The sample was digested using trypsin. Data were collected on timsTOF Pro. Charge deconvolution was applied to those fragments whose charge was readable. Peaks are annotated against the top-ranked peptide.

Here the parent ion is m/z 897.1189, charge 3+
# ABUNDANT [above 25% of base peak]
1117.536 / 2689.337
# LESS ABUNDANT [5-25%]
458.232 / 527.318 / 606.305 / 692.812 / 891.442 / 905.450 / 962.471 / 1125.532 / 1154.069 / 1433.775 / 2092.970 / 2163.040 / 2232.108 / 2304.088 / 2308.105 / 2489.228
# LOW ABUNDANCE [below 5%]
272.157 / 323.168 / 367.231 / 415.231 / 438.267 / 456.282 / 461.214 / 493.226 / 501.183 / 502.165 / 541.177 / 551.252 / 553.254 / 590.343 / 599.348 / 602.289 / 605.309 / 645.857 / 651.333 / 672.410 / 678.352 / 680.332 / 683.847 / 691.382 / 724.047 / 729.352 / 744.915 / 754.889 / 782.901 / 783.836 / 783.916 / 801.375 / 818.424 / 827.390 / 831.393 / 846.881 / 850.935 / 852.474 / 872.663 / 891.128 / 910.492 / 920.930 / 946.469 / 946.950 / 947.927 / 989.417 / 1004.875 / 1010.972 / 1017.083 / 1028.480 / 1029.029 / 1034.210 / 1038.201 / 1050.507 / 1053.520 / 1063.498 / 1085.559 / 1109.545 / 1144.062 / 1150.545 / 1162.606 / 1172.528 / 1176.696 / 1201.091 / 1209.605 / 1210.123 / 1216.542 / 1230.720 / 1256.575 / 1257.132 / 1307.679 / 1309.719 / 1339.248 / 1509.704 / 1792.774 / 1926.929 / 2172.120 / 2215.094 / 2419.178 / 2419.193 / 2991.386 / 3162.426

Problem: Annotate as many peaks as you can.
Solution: precursor+ 2689.337 | y20++ 1117.536 | y9+ 962.471 | y4+ 458.232 | y23+ 2489.228 | y10+ 1125.532 | b21+ 2232.108 | b14+ 1433.775 | precursor-NH3+++ 891.442 | y19+ 2163.040 | y12++ 692.812 | y8+ 905.450 | b6+ 527.318 | precursor-H2O+++ 891.128 | y7-NH3+ 801.375 | b21-NH3+ 2215.094 | y16++ 946.469 | y11+ 1256.575 | b12+ 1176.696 | y5+ 605.309 | b4-H2O+ 367.231 | b3+ 272.157 | b15++ 782.901 | y7+ 818.424 | y17++ 1010.972 | b5-H2O+ 438.267 | b5+ 456.282 | y21-H2O++ 1144.062 | y22++ 1209.605 | y22-NH3++ 1201.091

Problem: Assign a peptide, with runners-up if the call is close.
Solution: SLALAAAAEHKLEQMYGSNVFPEGR
Chance of being right: 99%
Runners-up: none in contention

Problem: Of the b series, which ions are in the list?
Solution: b3, b5, b6, b12, b14, b15 and b21.

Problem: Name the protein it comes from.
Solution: Sperm equatorial segment protein 1 (Spesp1, Q9D5A0), residues 297 to 321.

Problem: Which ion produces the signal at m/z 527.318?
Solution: Ion b6+ is the peak at m/z 527.318: the first 6 residues (SLALAA), charge 1+.

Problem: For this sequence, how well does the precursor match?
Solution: Using the theoretical m/z of 897.1183, one obtains an error of +0.7 ppm.